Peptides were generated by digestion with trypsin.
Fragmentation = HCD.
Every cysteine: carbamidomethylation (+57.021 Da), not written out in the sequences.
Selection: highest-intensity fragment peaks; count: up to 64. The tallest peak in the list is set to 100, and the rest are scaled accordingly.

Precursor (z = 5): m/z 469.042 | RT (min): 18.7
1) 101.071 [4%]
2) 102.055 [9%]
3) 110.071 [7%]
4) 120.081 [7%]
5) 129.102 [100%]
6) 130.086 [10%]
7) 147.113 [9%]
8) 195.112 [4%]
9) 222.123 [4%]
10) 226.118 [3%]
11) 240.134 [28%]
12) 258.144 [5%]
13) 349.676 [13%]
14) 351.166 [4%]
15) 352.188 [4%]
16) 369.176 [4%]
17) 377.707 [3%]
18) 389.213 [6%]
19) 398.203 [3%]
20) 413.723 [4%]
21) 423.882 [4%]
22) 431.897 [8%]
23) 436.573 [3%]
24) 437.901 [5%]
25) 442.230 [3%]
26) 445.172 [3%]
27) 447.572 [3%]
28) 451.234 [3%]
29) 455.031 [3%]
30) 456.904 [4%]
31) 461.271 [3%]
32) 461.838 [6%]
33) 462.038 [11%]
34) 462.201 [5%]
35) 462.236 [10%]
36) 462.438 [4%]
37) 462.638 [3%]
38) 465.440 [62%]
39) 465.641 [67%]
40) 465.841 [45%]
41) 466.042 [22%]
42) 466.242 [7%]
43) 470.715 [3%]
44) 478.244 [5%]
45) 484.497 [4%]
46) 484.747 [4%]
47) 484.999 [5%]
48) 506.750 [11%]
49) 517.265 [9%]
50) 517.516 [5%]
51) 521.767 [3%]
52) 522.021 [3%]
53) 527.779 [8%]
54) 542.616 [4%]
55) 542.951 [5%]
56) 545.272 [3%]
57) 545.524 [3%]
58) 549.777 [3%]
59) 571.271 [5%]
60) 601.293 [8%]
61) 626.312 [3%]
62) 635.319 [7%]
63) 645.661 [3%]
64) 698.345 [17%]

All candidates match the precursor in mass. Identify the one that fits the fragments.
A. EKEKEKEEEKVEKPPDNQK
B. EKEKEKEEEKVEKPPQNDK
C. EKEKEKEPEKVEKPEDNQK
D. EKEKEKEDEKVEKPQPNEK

EKEKEKEEEKVEKPPDNQK, option A.

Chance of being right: 0.99
Assigned peaks: Imm-Q = 101.071 | a1+ = 102.055 | y1-H2O+ = 129.102 | y1-NH3+ = 130.086 | y1+ = 147.113 | y3++ = 195.112 | b2-H2O+ = 240.134 | b2+ = 258.144 | y6++ = 349.676 | y9+++ = 352.188 | b3-H2O+ = 369.176 | b6-H2O++ = 377.707 | y3+ = 389.213 | y7++ = 413.723 | y11+++ = 437.901 | b7-H2O++ = 442.230 | b7++ = 451.234 | prec-H2O^5 = 465.440 | prec-NH3^5 = 465.641 | prec-NH3^5 isotope = 465.841 | prec-NH3^5 2nd isotope = 466.042 | prec-NH3^5 3rd isotope = 466.242 | y8++ = 478.244 | b8-H2O++ = 506.750 | y9++ = 527.779 | b9-H2O++ = 571.271 | y5+ = 601.293 | b5-H2O+ = 626.312 | b10-H2O++ = 635.319 | y6+ = 698.345